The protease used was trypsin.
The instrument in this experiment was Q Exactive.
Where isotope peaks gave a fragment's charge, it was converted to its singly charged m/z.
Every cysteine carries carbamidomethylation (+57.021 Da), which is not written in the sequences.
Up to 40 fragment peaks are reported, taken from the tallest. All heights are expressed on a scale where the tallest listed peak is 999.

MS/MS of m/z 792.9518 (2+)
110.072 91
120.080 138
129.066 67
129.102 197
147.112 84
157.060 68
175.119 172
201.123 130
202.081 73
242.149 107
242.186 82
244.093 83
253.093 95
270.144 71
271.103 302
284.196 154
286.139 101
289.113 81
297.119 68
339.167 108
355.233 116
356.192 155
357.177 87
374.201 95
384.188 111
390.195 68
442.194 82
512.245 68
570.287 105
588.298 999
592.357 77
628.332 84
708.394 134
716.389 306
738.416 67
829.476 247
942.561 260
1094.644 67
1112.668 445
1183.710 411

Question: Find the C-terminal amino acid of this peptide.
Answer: The residue is lysine (K).

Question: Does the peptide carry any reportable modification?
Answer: No, none.

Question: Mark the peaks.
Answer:
129.066	AG internal
129.102	y1-H2O
147.112	y1
201.123	SI internal
202.081	b3
242.149	IAG internal
242.186	LK internal
244.093	NE internal
271.103	b4-H2O
284.196	GLL internal
289.113	b4
355.233	IAGL internal
384.188	b5-H2O
390.195	y3
442.194	PTNE internal
512.245	b7-H2O
570.287	y5-H2O
588.298	y5
592.357	y11++
716.389	y6
738.416	b9-H2O
829.476	y7
942.561	y8
1094.644	b12
1112.668	y10
1183.710	y11

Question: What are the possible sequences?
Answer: GGSSIAGLLLKPTNEK
How sure: 99%

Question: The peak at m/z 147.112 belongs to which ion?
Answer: The identity of the m/z 147.112 peak is y1: the last residue (K), charge 1+.